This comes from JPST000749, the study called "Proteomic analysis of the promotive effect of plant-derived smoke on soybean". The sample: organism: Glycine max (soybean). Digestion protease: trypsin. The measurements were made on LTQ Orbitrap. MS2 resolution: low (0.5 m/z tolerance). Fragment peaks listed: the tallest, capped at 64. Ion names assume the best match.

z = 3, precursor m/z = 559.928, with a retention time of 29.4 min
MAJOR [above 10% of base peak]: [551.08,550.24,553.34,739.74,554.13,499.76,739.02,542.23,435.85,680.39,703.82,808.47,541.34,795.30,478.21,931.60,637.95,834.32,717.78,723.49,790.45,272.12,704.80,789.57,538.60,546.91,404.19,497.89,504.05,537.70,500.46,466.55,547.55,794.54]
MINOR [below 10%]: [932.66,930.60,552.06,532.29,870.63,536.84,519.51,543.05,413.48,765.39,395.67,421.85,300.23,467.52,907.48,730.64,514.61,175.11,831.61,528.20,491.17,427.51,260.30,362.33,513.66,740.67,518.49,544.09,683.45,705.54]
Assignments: 551.08 (y4), 499.76 (b8++), 435.85 (b7++), 680.39 (y5), 703.82 (y11++), 808.47 (y6), 478.21 (y7++), 637.95 (b10++), 717.78 (b11++), 723.49 (b6), 272.12 (b2), 404.19 (y3), 552.06 (y4 isotope), 870.63 (b7), 362.33 (b6++), 705.54 (b6-H2O)
Assignment: DRPPQEFQEFC[+57.0215]PK (very strong)
PTMs: carbamidomethylation on C11 | Molecular formula: C74H108N20O23S | Matched intensity: 35% | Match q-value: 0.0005 | Precursor neutral mass: 1676.762 Da | Stretches of unproven order: D1-R2, P3-E6, P12-K13